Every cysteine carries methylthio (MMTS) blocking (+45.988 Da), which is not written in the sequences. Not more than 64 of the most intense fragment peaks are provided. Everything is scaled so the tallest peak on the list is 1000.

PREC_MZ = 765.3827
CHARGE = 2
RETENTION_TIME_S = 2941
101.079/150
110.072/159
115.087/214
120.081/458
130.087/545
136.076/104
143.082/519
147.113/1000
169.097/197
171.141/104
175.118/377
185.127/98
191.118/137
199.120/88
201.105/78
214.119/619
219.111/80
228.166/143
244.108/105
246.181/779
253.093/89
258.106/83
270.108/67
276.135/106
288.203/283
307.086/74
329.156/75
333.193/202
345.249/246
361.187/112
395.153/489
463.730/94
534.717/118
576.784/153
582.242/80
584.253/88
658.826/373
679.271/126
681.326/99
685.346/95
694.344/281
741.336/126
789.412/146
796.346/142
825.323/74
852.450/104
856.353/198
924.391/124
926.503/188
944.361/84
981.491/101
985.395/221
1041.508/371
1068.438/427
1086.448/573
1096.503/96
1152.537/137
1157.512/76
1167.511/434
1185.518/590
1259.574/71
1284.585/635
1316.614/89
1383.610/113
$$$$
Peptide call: AAAFQDHDETVVVK [99%]
PTMs: none | Theoretical neutral mass: 1528.7522 Da | Mass error: -0.9 ppm | Share of listed intensity explained: 70%
Peak labels: 147.11 y1 | 246.18 y2 | 1284.59 b12 | 214.12 b3 | 1185.52 b11 | 1086.45 b10 | 130.09 y1-NH3 | 143.08 b2 | 120.08 F immonium | 1167.51 b11-H2O | 1068.44 b10-H2O | 658.83 y11^2+ | 1041.51 y9 | 694.34 y12^2+ | 345.25 y3 | 985.40 b9 | 115.09 a2 | 333.19 a4 | 856.35 b8 | 926.50 y8 | 110.07 H immonium | 576.78 y10-NH3^2+ | 191.12 int. AF-CO | 741.34 b7 | 534.72 b10-H2O^2+ | 361.19 b4 | 276.14 int. FQ | 685.35 y12-H2O^2+ | 253.09 int. DH | 584.25 b11-H2O^2+ | 219.11 int. AF

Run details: The sample under study is from Gallus gallus. Conditions of this sample: strain: specific-pathogen-free White Leghorn; material: spleen; time: 4 days post-infection. Digestion protease: trypsin. Spectra were acquired on Q Exactive.